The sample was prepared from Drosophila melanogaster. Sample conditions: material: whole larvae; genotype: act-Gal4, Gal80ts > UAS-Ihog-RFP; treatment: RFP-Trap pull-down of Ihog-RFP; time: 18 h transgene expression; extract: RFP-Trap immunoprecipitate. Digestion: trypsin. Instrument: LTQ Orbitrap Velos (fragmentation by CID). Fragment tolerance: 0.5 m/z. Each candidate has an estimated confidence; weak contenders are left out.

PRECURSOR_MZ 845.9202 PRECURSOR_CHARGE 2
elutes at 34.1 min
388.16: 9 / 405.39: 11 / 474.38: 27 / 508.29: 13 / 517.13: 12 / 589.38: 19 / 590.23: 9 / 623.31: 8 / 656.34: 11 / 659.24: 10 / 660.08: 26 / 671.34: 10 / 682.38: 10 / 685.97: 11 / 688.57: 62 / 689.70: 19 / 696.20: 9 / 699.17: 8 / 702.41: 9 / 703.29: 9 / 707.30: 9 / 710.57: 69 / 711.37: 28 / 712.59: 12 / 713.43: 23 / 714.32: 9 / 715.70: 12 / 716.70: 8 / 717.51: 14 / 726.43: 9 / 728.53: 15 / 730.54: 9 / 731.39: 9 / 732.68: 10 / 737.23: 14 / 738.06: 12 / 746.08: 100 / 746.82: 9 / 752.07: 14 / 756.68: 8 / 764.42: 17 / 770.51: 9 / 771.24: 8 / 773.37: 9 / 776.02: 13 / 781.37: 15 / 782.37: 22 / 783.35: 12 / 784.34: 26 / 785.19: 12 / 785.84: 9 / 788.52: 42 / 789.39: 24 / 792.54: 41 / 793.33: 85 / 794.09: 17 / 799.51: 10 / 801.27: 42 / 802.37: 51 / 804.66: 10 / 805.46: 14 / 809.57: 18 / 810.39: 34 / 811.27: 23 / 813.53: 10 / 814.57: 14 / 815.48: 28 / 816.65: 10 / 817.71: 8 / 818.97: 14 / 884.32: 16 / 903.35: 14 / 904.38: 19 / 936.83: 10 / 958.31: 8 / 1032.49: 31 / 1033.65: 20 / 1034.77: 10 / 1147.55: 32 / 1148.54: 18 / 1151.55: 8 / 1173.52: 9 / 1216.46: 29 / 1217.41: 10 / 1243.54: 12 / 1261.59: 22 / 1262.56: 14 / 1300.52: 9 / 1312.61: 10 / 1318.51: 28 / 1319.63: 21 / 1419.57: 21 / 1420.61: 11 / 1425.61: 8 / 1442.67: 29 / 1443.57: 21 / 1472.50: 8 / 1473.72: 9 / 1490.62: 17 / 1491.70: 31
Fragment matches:
* 746.08 = y14++
* 710.57 = y13++
* 788.52 = y7
* 810.39 = y15++
* 1147.55 = y10
* 1032.49 = y9
* 1442.67 = b14
* 1216.46 = b12
* 1318.51 = y12
* 474.38 = y4
* 789.39 = y7 iso1
* 1261.59 = y11
* 1443.57 = b14 iso1
* 1319.63 = y12 iso1
* 1419.57 = y13
* 1033.65 = y9 iso1
* 589.38 = y5
* 1148.54 = y10 iso1
* 1490.62 = y14
* 884.32 = b9-H2O
* 903.35 = y8
* 1262.56 = y11 iso1
* 717.51 = y6
* 1243.54 = y11-H2O
* 1420.61 = y13 iso1
* 1217.41 = b12 iso1
* 590.23 = y5 iso1
* 1473.72 = y14-NH3
* 1425.61 = b14-NH3
Sequences that fit:
  AQATGNDEDAKDLITK at M+1, probability 0.99
PTMs: none
Cleavages seen: 13 of 15
From protein: ATP-dependent helicase brm (brm, P25439)
Position in protein: 720-735
Protein's organism: Drosophila melanogaster
Precursor neutral mass: 1689.826 Da (M+1 peak)
Stretches of unproven order: T15-K16